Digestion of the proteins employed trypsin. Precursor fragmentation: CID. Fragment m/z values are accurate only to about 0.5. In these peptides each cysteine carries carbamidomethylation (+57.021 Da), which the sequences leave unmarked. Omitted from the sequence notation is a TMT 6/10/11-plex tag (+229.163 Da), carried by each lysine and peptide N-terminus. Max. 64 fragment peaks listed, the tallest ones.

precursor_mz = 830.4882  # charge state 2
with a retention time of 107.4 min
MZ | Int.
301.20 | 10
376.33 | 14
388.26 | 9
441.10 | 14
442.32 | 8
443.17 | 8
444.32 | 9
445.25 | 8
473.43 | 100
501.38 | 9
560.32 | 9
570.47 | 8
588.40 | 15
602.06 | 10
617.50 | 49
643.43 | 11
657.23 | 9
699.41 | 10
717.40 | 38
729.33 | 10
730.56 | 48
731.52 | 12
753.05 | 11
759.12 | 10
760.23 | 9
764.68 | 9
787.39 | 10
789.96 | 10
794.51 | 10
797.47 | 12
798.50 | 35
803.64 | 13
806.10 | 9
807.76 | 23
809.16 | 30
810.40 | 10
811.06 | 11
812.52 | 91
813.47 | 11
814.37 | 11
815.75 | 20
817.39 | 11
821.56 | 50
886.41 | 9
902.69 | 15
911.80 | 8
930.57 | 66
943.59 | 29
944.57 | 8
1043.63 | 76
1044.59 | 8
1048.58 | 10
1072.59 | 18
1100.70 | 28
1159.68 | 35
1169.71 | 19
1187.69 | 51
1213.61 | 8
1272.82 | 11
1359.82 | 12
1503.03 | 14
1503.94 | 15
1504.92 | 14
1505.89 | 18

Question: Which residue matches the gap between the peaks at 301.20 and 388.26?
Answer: The two peaks differ by 87.06; this matches serine (S), residue mass 87.03.

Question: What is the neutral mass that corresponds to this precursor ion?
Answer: From (m/z − 1.00728) × 2 we get 1658.962 Da.

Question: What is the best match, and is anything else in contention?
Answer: ASLSENVLGSPK
Probability correct: 99%

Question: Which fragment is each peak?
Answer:
376.33,y1 +K
560.32,y3 +SP
617.50,y4 +G
730.56,y5 +L
943.59,y7 +NV
1072.59,y8 +E
1159.68,y9 +S
1272.82,y10 +L
1359.82,y11 +S
301.20,b1 +A
388.26,b2 +S
501.38,b3 +L
588.40,b4 +S
717.40,b5 +E
930.57,b7 +NV
1043.63,b8 +L
1100.70,b9 +G
1187.69,b10 +S
812.52,y6-NH3
570.47,b4-H2O
699.41,b5-H2O
1169.71,b10-H2O
473.43,y2 or a3
821.56,parent-H2O^2
731.52,y5 iso1
944.57,y7 iso1
1044.59,b8 iso1